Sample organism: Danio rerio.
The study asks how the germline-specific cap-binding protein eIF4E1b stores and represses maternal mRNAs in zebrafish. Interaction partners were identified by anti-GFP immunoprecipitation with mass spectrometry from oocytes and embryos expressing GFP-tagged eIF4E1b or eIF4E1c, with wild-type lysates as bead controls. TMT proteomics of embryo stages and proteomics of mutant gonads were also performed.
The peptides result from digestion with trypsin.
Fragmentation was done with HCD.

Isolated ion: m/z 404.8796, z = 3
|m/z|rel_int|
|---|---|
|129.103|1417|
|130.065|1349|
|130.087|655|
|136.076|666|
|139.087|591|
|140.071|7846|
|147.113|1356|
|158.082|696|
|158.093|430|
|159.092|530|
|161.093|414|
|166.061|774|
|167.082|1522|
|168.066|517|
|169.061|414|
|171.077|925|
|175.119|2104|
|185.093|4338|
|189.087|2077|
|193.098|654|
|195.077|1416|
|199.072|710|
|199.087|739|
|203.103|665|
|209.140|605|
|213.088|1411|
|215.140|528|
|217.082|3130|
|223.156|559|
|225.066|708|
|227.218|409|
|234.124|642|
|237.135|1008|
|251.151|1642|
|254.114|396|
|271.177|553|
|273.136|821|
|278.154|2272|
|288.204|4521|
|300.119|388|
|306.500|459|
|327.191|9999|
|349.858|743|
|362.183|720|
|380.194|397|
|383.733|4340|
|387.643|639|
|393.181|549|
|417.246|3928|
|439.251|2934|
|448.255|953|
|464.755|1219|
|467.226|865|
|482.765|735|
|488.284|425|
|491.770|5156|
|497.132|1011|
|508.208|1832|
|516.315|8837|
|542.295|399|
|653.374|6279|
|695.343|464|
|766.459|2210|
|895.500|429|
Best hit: ETSELHVELR 0.99
Modified residues: none | Molecular formula: C51H85N15O19 | Precursor error: +1.9 ppm | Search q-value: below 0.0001 | Protein match: Myosin-11a isoform X1 (myh11a, A0A8M9QFE6) | Protein positions: 1239-1248 | Observed mass: 1211.617 Da | Order not shown by the fragments: none
Peak annotations: [(158.093, "y1-NH3"), (161.093, "int TS-CO"), (171.077, "int TS-H2O"), (175.119, "y1"), (189.087, "int TS"), (199.072, "int SE-H2O"), (203.103, "a2"), (209.140, "int HV-CO"), (213.088, "b2-H2O"), (217.082, "int SE"), (223.156, "int LH-CO"), (237.135, "int HV"), (251.151, "int LH"), (271.177, "y2-NH3"), (288.204, "y2"), (300.119, "b3-H2O"), (327.191, "y5++"), (362.183, "int ELH-H2O"), (380.194, "int ELH"), (383.733, "y6++"), (417.246, "y3"), (439.251, "y7-H2O++"), (448.255, "y7++"), (467.226, "int SELH"), (482.765, "y8-H2O++"), (491.770, "y8++"), (516.315, "y4"), (542.295, "y9++"), (653.374, "y5"), (766.459, "y6"), (895.500, "y7")]